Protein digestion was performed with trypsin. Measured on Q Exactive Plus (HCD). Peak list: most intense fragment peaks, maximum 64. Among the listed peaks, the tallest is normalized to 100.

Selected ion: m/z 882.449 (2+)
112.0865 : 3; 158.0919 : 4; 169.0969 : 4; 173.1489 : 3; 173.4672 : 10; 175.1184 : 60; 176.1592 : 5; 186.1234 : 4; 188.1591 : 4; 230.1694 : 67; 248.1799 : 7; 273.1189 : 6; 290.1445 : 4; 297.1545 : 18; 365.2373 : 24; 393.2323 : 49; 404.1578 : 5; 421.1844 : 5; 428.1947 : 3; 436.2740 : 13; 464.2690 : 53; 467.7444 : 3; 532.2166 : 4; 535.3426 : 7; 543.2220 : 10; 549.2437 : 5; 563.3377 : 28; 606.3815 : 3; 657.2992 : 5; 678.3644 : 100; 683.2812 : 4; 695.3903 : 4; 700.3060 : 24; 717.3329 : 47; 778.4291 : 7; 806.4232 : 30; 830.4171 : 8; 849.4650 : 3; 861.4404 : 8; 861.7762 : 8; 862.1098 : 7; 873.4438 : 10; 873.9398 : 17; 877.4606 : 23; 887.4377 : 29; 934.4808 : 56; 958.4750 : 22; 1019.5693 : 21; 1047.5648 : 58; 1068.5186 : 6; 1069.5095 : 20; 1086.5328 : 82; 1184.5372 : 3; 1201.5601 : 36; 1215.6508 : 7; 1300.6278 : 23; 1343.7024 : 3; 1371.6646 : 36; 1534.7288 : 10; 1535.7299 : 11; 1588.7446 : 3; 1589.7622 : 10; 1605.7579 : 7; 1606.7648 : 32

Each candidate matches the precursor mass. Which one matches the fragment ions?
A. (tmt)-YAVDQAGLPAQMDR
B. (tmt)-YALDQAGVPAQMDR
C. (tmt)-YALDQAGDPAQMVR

A
Matching the b and y ions to the spectrum gives 22 for A, 13 for B and 6 for C.

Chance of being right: 99%
Peak annotations: 112.0865 Imm-R-NH3, 158.0919 y1-NH3, 169.0969 internal PA, 175.1184 y1, 230.1694 intact tag, 273.1189 y2-NH3, 290.1445 y2, 297.1545 internal PAQ, 365.2373 a1, 393.2323 b1, 404.1578 y3-NH3, 421.1844 y3, 428.1947 internal PAQM, 436.2740 a2, 464.2690 b2, 532.2166 y4-NH3, 535.3426 a3, 543.2220 internal PAQMD, 549.2437 y4, 563.3377 b3, 678.3644 b4, 700.3060 y6-NH3, 717.3329 y6, 778.4291 a5, 806.4232 b5, 830.4171 y7, 849.4650 a6, 873.4438 precursor-H2O²⁺, 873.9398 precursor-NH3²⁺, 877.4606 b6, 887.4377 y8, 934.4808 b7, 958.4750 y9, 1019.5693 a8, 1047.5648 b8, 1068.5186 y10-H2O, 1069.5095 y10-NH3, 1086.5328 y10, 1184.5372 y11-NH3, 1201.5601 y11, 1215.6508 b10, 1300.6278 y12, 1343.7024 b11, 1371.6646 y13